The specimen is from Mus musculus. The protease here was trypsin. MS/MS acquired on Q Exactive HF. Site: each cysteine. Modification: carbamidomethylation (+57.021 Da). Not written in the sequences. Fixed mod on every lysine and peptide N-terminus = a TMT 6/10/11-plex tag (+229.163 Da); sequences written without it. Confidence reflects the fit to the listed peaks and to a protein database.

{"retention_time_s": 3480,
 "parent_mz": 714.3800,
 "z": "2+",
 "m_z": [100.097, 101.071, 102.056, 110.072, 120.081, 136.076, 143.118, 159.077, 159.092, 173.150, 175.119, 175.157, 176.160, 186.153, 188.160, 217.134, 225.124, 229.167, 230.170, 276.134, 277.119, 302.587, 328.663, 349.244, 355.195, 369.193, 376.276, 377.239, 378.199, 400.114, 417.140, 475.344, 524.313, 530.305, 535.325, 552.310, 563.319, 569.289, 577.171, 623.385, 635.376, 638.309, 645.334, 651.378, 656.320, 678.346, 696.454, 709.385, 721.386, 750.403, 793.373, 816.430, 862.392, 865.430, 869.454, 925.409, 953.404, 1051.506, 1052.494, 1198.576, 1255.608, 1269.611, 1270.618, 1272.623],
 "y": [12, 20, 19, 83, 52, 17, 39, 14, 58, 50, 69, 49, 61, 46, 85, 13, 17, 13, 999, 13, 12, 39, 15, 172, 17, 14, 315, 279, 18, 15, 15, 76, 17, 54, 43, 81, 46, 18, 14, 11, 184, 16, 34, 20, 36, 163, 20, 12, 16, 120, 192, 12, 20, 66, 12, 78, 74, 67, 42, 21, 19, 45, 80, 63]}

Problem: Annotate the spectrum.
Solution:
- 376.276: y1
- 475.344: y2
- 635.376: y3
- 750.403: y4
- 865.430: y5
- 1051.506: y6
- 377.239: b1
- 563.319: b2
- 678.346: b3
- 793.373: b4
- 953.404: b5
- 349.244: a1
- 535.325: a2
- 925.409: a5
- 417.140: internal WDD
- 577.171: internal WDDC
- 120.081: imm(F)
- 159.092: imm(W)
- 230.170: intact tag

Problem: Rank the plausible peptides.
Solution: FWDDCVK, probability 90%

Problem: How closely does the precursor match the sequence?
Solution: The computed m/z is 714.3733; the error is therefore +9.4 ppm.